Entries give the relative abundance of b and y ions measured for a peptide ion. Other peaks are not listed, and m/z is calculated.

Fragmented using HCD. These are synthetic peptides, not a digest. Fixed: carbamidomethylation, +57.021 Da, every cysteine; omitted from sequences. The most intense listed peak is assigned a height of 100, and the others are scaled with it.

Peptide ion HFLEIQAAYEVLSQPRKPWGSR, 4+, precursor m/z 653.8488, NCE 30
{175.12, 32.0%} = y1
{285.13, 12.7%} = b2
{320.68, 8.2%} = b5++
{384.71, 39.8%} = b6++
{398.22, 8.8%} = b3
{400.22, 6.3%} = y10+++
{420.22, 33.9%} = b7++
{455.74, 9.6%} = b8++
{492.28, 9.6%} = y8++
{527.26, 60.0%} = b4
{556.31, 5.8%} = y9++
{568.31, 6.2%} = y14+++
{599.83, 41.5%} = y10++
{602.30, 9.6%} = y5
{640.35, 46.4%} = b5
{656.37, 67.4%} = y11++
{705.90, 84.2%} = y12++
{730.40, 11.6%} = y6
{765.41, 29.0%} = b19+++
{768.40, 28.3%} = b6
{770.42, 100.0%} = y13++
{839.44, 26.5%} = b7
{851.95, 95.4%} = y14++
{887.47, 41.0%} = y15++
{910.48, 28.9%} = b8
{922.99, 53.5%} = y16++

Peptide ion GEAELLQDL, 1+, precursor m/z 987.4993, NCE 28
{132.10, 6.7%} = y1
{187.07, 11.9%} = b2
{247.13, 2.2%} = y2
{258.11, 31.7%} = b3
{375.19, 33.8%} = y3
{387.15, 49.0%} = b4
{488.27, 26.2%} = y4
{500.24, 100.0%} = b5
{601.36, 11.7%} = y5
{613.32, 73.6%} = b6
{730.40, 2.7%} = y6
{741.38, 20.1%} = b7
{801.44, 1.9%} = y7
{856.40, 14.5%} = b8

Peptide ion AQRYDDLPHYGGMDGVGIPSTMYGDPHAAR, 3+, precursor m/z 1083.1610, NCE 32
{175.12, 8.0%} = y1
{200.10, 2.1%} = b2
{246.16, 3.0%} = y2
{317.19, 1.8%} = y3
{356.20, 3.6%} = b3
{480.23, 2.8%} = b8++
{548.76, 14.5%} = b9++
{551.30, 100.0%} = y5
{630.29, 7.1%} = b10++
{634.29, 9.2%} = b5
{651.80, 5.3%} = y12++
{658.80, 4.2%} = b11++
{687.32, 12.7%} = b12++
{723.35, 5.8%} = y7
{749.32, 35.0%} = b6
{752.84, 4.0%} = b13++
{810.35, 15.1%} = b14++
{838.86, 16.2%} = b15++
{862.41, 34.7%} = b7
{886.42, 8.8%} = y8
{888.39, 10.8%} = b16++
{916.90, 32.9%} = b17++
{959.46, 10.9%} = b8
{973.45, 17.1%} = b18++
{1017.46, 4.5%} = y9
{1096.52, 13.1%} = b9
{1118.50, 4.4%} = y10
{1181.53, 1.8%} = b22++
{1205.54, 4.5%} = y11
{1259.58, 6.3%} = b10
{1302.59, 57.8%} = y12
{1349.09, 2.2%} = b25++
{1373.62, 2.0%} = b12
{1415.67, 2.4%} = y13
{1472.70, 10.2%} = y14
{1628.78, 4.5%} = y16

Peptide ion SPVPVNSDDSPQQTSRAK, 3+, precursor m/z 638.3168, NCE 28
{147.11, 0.5%} = y1
{185.09, 13.2%} = b2
{218.15, 0.3%} = y2
{281.67, 0.1%} = y5++
{284.16, 11.1%} = b3
{345.70, 0.2%} = y6++
{374.25, 0.3%} = y3
{381.21, 0.7%} = b4
{409.73, 0.2%} = y7++
{458.25, 3.6%} = y8++
{461.28, 1.6%} = y4
{480.28, 0.5%} = b5
{501.77, 2.9%} = y9++
{559.28, 0.9%} = y10++
{562.33, 2.8%} = y5
{594.32, 0.2%} = b6
{616.80, 0.7%} = y11++
{660.31, 1.9%} = y12++
{690.39, 3.1%} = y6
{717.33, 10.8%} = y13++
{766.87, 5.6%} = y14++
{796.38, 0.3%} = b8
{815.40, 100.0%} = y15++
{818.45, 1.1%} = y7
{848.40, 0.2%} = b16++
{864.93, 8.6%} = y16++
{883.92, 0.2%} = b17++
{911.41, 0.6%} = b9
{913.46, 0.2%} = y17++
{915.50, 2.9%} = y8
{998.44, 1.1%} = b10
{1002.53, 3.4%} = y9
{1117.56, 1.7%} = y10
{1223.55, 0.2%} = b12
{1232.59, 0.7%} = y11
{1319.62, 0.8%} = y12
{1433.66, 0.9%} = y13
{1532.73, 0.1%} = y14

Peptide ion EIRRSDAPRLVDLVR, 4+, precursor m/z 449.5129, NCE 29
{137.60, 0.6%} = y2++
{175.12, 35.5%} = y1
{194.14, 1.2%} = y3++
{251.65, 1.0%} = y4++
{274.19, 12.9%} = y2
{278.17, 9.1%} = b4++
{301.19, 1.3%} = y5++
{321.69, 3.9%} = b5++
{323.21, 3.3%} = y8+++
{361.20, 19.6%} = b9+++
{379.20, 100.0%} = b6++
{387.27, 49.3%} = y3
{398.89, 2.0%} = b10+++
{399.24, 2.6%} = b3
{414.72, 11.3%} = b7++
{431.92, 4.0%} = b11+++
{435.78, 2.1%} = y7++
{466.27, 11.5%} = y12+++
{470.26, 94.7%} = b12+++
{484.31, 52.1%} = y8++
{502.30, 46.6%} = y4
{507.95, 30.3%} = b13+++
{518.31, 1.1%} = y13+++
{519.82, 95.8%} = y9++
{540.98, 19.3%} = b14+++
{577.34, 9.0%} = y10++
{601.37, 8.9%} = y5
{620.85, 8.8%} = y11++
{704.89, 3.6%} = b12++
{714.45, 6.4%} = y6
{761.43, 6.5%} = b13++

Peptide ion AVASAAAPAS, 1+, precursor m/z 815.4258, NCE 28
{171.11, 3.8%} = b2
{177.09, 1.4%} = y2
{242.15, 8.9%} = b3
{274.14, 78.5%} = y3
{329.18, 7.8%} = b4
{345.18, 39.1%} = y4
{400.22, 25.0%} = b5
{416.21, 3.9%} = y5
{471.26, 100.0%} = b6
{487.25, 1.8%} = y6
{542.29, 60.5%} = b7
{574.28, 1.7%} = y7
{639.35, 3.3%} = b8
{645.32, 0.9%} = y8
{710.38, 2.2%} = b9

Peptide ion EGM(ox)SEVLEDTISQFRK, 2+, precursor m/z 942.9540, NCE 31
{147.11, 5.1%} = y1
{303.21, 11.7%} = y2
{334.11, 23.3%} = b3
{450.28, 11.9%} = y3
{550.18, 18.2%} = b5
{578.34, 10.4%} = y4
{618.83, 5.2%} = y10++
{649.25, 12.5%} = b6
{665.37, 52.1%} = y5
{668.37, 5.5%} = y11++
{762.33, 6.2%} = b7
{776.40, 4.3%} = y13++
{778.46, 13.4%} = y6
{849.92, 10.1%} = y14++
{879.50, 49.3%} = y7
{994.53, 56.9%} = y8
{1123.57, 85.9%} = y9
{1236.66, 100.0%} = y10
{1335.73, 48.3%} = y11
{1464.77, 4.6%} = y12
{1551.80, 9.9%} = y13

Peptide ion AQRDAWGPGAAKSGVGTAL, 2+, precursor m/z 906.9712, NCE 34
{132.10, 7.1%} = y1
{200.10, 10.1%} = b2
{203.14, 14.9%} = y2
{304.19, 4.1%} = y3
{356.20, 17.4%} = b3
{361.21, 4.3%} = y4
{470.23, 16.4%} = b9++
{471.23, 44.0%} = b4
{505.74, 12.7%} = b10++
{541.26, 9.2%} = b11++
{542.27, 39.9%} = b5
{604.33, 5.0%} = y7
{648.83, 32.9%} = b13++
{677.34, 35.3%} = b14++
{726.87, 9.7%} = b15++
{728.35, 87.6%} = b6
{732.43, 18.5%} = y8
{755.38, 4.9%} = b16++
{785.37, 84.8%} = b7
{803.46, 6.0%} = y9
{805.91, 7.8%} = b17++
{841.42, 11.5%} = b18++
{882.42, 7.2%} = b8
{939.44, 27.8%} = b9
{1010.48, 70.8%} = b10
{1028.57, 9.0%} = y12
{1081.52, 100.0%} = b11
{1085.59, 12.5%} = y13
{1209.61, 48.2%} = b12
{1271.67, 5.5%} = y14
{1296.64, 5.5%} = b13
{1353.67, 8.7%} = b14

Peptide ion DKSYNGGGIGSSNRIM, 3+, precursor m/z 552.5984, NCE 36
{150.06, 29.2%} = y1
{166.08, 0.9%} = b3++
{244.13, 7.4%} = b2
{263.14, 2.7%} = y2
{267.15, 1.6%} = y4++
{304.64, 2.3%} = b5++
{310.66, 1.2%} = y5++
{331.16, 2.4%} = b3
{333.15, 5.1%} = b6++
{354.18, 3.1%} = y6++
{361.66, 4.4%} = b7++
{382.69, 0.7%} = y7++
{390.17, 1.4%} = b8++
{419.24, 4.5%} = y3
{475.22, 0.9%} = b10++
{494.22, 2.9%} = b4
{533.29, 17.9%} = y4
{608.27, 2.8%} = b5
{620.32, 36.2%} = y5
{697.33, 4.3%} = b14++
{707.35, 25.7%} = y6
{722.31, 2.0%} = b7
{764.37, 100.0%} = y7
{779.33, 29.3%} = b8
{877.46, 3.7%} = y8
{892.42, 2.1%} = b9
{934.48, 1.1%} = y9

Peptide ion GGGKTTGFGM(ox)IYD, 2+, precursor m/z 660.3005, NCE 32
{115.05, 1.9%} = b2
{134.04, 3.9%} = y1
{172.07, 1.1%} = b3
{297.11, 100.0%} = y2
{300.17, 7.8%} = b4
{353.68, 2.0%} = b8++
{382.19, 14.9%} = b9++
{401.21, 8.3%} = b5
{410.19, 7.1%} = y3
{455.71, 37.0%} = b10++
{502.26, 11.1%} = b6
{512.25, 3.8%} = b11++
{559.28, 8.2%} = b7
{614.25, 0.9%} = y5
{706.35, 18.3%} = b8
{763.37, 50.3%} = b9
{910.41, 66.7%} = b10
{1023.49, 35.0%} = b11

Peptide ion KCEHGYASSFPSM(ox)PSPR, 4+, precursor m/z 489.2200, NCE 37
{175.12, 7.8%} = y1
{228.63, 9.1%} = y4++
{272.17, 11.1%} = y2
{278.12, 3.5%} = b4++
{289.13, 0.7%} = b2
{302.15, 1.0%} = y5++
{306.63, 4.6%} = b5++
{359.20, 8.3%} = y3
{388.16, 6.1%} = b6++
{394.19, 2.8%} = y7++
{418.18, 1.3%} = b3
{423.68, 14.1%} = b7++
{456.26, 100.0%} = y4
{467.20, 7.4%} = b8++
{510.71, 12.1%} = b9++
{555.23, 5.2%} = b4
{584.25, 7.6%} = b10++
{603.29, 7.4%} = y5
{612.26, 4.7%} = b5
{690.32, 6.0%} = y6
{775.32, 4.3%} = b6
{787.38, 1.7%} = y7
{846.36, 5.2%} = b7
{933.39, 2.1%} = b8
{1020.42, 7.0%} = b9
{1167.49, 3.9%} = b10